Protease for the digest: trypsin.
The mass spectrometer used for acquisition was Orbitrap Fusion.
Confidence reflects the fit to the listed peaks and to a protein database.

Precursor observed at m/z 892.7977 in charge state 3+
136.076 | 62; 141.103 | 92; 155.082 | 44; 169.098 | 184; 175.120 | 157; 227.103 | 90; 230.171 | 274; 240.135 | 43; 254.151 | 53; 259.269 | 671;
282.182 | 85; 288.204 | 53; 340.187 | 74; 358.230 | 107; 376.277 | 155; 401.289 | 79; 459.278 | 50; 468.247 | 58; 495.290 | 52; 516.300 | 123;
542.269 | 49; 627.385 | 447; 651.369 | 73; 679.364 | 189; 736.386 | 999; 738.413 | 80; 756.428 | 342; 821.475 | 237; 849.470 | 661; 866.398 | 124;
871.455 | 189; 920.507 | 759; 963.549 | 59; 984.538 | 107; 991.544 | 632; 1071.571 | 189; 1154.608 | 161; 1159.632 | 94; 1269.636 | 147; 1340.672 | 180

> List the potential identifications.
(+229.16)-QTGYGIAAPALADM(+15.99)SLDEPEIIR
Assignment confidence: 99%

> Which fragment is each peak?
b5 (736.386); b7 (920.507); b6 (849.470); b8 (991.544); y5 (627.385); y6 (756.428); whole tag (230.171); a6 (821.475); y9 (1071.571); b4 (679.364); y7 (871.455); internal AP (169.098); y12-CH4SO (1340.672); y10-CH4SO (1154.608); y1 (175.120); y11-CH4SO (1269.636); b3 (516.300); b1 (358.230); y8 (984.538); b10 (1159.632); internal AP-CO (141.103); internal EP (227.103); internal PAL (282.182); y6-H2O (738.413); y3 (401.289); internal PEI (340.187); a4 (651.369); imm(Y) (136.076); a8 (963.549); internal PALAD (468.247); y2 (288.204); b2 (459.278); internal AAP (240.135)

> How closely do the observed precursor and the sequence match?
The expected m/z is 892.7966, making the error +1.2 ppm.

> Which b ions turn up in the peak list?
b1, b2, b3, b4, b5, b6, b7, b8 and b10.

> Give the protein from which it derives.
Stage IV sporulation protein A (spoIVA, P35149), residues 362 to 384.